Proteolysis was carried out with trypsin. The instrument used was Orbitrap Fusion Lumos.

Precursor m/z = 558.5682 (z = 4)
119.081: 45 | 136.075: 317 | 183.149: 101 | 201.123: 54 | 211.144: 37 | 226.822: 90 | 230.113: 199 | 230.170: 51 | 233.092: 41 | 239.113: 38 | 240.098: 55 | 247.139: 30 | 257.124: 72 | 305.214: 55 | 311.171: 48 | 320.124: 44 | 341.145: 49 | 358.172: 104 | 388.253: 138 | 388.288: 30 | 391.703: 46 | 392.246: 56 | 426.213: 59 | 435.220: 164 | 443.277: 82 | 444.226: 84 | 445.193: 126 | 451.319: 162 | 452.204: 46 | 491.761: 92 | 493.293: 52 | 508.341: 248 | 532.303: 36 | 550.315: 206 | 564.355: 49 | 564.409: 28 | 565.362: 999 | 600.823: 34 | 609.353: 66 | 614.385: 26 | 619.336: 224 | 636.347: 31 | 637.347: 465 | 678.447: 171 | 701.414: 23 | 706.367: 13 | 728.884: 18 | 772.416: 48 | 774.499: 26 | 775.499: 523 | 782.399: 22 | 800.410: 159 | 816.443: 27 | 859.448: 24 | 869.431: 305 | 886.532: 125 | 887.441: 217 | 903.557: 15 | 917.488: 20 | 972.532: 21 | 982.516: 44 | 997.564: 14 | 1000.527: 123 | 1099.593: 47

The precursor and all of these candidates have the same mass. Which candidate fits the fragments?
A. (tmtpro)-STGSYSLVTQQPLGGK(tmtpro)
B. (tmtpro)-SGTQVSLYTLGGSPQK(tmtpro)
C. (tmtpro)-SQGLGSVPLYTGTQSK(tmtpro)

(tmtpro)-STGSYSLVTQQPLGGK(tmtpro), listed as A.

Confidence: confident
Peak assignments: [(136.08, "Imm-Y"), (183.15, "internal PL-CO"), (201.12, "internal SL"), (211.14, "internal PL"), (230.11, "internal TQ"), (257.12, "internal QQ"), (305.21, "intact tag"), (358.17, "internal TQQ"), (388.25, "y_5^2"), (392.25, "b_1"), (451.32, "y_1"), (493.29, "b_2"), (508.34, "y_2"), (532.30, "b_3-H2O"), (550.32, "b_3"), (565.36, "y_3"), (609.35, "a_4"), (619.34, "b_4-H2O"), (637.35, "b_4"), (678.45, "y_4"), (772.42, "a_5"), (775.50, "y_5"), (782.40, "b_5-H2O"), (800.41, "b_5"), (859.45, "a_6"), (869.43, "b_6-H2O"), (886.53, "y_6-NH3"), (887.44, "b_6"), (903.56, "y_6"), (972.53, "a_7"), (982.52, "b_7-H2O"), (1000.53, "b_7"), (1099.59, "b_8")]